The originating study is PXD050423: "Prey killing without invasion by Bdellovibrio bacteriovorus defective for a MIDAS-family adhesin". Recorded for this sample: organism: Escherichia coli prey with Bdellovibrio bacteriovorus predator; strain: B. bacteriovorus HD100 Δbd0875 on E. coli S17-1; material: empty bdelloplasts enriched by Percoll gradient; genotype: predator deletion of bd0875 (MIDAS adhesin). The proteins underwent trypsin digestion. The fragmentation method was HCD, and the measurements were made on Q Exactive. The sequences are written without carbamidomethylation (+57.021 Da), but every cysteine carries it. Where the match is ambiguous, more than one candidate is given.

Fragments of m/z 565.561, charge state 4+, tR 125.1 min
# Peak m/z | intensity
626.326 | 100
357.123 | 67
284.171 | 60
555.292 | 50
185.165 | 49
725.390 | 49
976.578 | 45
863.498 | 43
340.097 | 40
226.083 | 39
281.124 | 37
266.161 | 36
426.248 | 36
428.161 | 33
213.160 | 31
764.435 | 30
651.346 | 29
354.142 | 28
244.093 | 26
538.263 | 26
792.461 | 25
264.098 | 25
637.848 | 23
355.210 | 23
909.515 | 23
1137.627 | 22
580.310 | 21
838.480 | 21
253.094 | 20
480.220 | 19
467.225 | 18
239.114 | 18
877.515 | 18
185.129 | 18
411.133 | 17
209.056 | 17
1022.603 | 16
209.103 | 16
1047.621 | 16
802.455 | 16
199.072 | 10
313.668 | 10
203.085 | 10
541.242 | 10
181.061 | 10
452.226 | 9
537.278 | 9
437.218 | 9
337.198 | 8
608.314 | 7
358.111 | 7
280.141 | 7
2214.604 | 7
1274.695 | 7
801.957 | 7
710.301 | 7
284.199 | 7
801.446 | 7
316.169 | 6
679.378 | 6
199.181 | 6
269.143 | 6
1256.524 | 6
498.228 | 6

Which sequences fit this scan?
ENMALVLITHDLALVAEAAHK [high]

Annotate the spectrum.
185.129: int AL; 185.165: int LV-CO; 203.085: int MA; 209.103: int AH; 213.160: int LV; 226.083: b2-H2O; 239.114: int TH; 244.093: b2; 253.094: int HD; 266.161: y2-H2O; 269.143: y5-H2O++; 280.141: int AAH; 284.171: y2; 284.199: int ALV; 313.668: y6++; 316.169: int MAL; 337.198: y3-H2O; 354.142: int THD; 355.210: y3; 357.123: b3-H2O; 358.111: b3-NH3; 426.248: y4; 428.161: b4-H2O; 437.218: int HDLA; 467.225: int ITHD; 537.278: y5-H2O; 538.263: y5-NH3; 541.242: b5-H2O; 555.292: y5; 608.314: y6-H2O; 626.326: y6; 637.848: y12++; 725.390: y7; 792.461: y15-H2O++; 801.446: y15++; 838.480: y8; 909.515: y9; 1022.603: y10; 1137.627: y11; 1274.695: y12